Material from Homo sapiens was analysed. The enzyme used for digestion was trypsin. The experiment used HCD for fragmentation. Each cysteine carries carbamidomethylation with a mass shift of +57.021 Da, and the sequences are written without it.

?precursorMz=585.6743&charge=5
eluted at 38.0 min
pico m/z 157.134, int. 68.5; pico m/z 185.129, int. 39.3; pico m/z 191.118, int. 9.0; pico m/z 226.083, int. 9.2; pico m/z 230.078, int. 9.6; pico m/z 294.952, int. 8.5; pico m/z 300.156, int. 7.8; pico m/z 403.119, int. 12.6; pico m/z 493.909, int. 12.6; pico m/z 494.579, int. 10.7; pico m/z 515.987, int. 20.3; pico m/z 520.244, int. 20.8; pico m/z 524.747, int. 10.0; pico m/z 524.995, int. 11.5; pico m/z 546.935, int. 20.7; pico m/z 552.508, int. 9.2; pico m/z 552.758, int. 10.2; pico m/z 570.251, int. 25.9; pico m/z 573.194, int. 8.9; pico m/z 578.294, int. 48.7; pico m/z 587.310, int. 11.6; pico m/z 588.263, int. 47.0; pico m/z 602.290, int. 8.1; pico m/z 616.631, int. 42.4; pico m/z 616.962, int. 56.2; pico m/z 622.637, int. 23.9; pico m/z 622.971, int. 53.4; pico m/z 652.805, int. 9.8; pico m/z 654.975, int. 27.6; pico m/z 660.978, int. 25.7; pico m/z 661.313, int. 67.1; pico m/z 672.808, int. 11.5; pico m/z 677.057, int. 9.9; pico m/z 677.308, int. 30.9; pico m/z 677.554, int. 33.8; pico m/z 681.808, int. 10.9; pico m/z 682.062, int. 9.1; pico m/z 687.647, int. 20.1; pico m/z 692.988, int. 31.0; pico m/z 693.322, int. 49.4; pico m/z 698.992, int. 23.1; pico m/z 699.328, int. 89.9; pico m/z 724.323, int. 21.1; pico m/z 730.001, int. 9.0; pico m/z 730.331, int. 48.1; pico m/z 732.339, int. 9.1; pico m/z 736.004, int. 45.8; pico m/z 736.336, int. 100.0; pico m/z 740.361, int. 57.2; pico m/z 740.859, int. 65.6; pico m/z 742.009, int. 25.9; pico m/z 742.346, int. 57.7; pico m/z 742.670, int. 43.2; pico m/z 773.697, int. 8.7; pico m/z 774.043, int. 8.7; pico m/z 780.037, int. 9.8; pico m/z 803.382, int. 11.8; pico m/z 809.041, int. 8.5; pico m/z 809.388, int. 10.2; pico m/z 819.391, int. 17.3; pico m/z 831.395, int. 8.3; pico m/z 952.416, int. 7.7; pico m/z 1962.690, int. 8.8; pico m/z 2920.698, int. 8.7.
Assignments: 157.134 is a(2), 185.129 is b(2), 300.156 is b(3), 493.909 is y(13)(3+), 570.251 is b(6)-H2O, 588.263 is b(6), 602.290 is y(5), 622.637 is y(17)(3+), 660.978 is y(18)(3+), 698.992 is y(19)(3+), 732.339 is y(6)-NH3, 740.361 is y(13)(2+), 740.859 is y(13)(2+) iso1, 742.009 is y(20)(3+), 742.346 is y(20)(3+) iso1, 819.391 is y(15)(2+)
Likeliest peptide: ALDSNSLENDDLSAPGREPGHFNPESR
Posterior probability: 0.90
Modifications: none; Elemental formula: C121H186N38O47; Calculated monoisotopic mass: 2923.3333 Da; Source protein: Leucine-rich repeat flightless-interacting protein 1 (LRRFIP1, Q32MZ4); Location: 763-789; Organism: Homo sapiens; Residues whose order the peaks leave open: A1-L2, S4-S6, D11-L12, S13-A14, P15-F22, N23-R27